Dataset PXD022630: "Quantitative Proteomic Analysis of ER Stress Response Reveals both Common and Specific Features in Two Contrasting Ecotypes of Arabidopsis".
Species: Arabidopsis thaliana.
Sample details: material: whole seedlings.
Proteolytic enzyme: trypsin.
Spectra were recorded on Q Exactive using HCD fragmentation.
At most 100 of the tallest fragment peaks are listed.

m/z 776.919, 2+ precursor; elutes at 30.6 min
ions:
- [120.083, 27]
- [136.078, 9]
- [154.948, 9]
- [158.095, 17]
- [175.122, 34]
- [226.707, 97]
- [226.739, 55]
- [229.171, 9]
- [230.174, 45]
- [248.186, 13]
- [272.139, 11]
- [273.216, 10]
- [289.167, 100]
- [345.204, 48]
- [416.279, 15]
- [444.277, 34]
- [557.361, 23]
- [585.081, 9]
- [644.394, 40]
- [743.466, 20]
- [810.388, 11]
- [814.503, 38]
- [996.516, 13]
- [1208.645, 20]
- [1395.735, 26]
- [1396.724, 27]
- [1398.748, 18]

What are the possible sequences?
(+229.16)-DVLSVAFSTDNR 99%

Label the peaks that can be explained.
175.12 (y1) | 289.17 (y2) | 810.39 (y7) | 1208.65 (y11) | 345.20 (b1) | 444.28 (b2) | 557.36 (b3) | 644.39 (b4) | 743.47 (b5) | 814.50 (b6) | 158.10 (y1-NH3) | 272.14 (y2-NH3) | 416.28 (a2) | 120.08 (F immonium) | 230.17 (cleaved tag)

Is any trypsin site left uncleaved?
Zero.

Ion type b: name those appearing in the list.
b1, b2, b3, b4, b5 and b6.

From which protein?
Small ribosomal subunit protein RACK1y (RACK1B, Q9C4Z6), residues 107 to 118 (other genes whose proteins hold it: 3).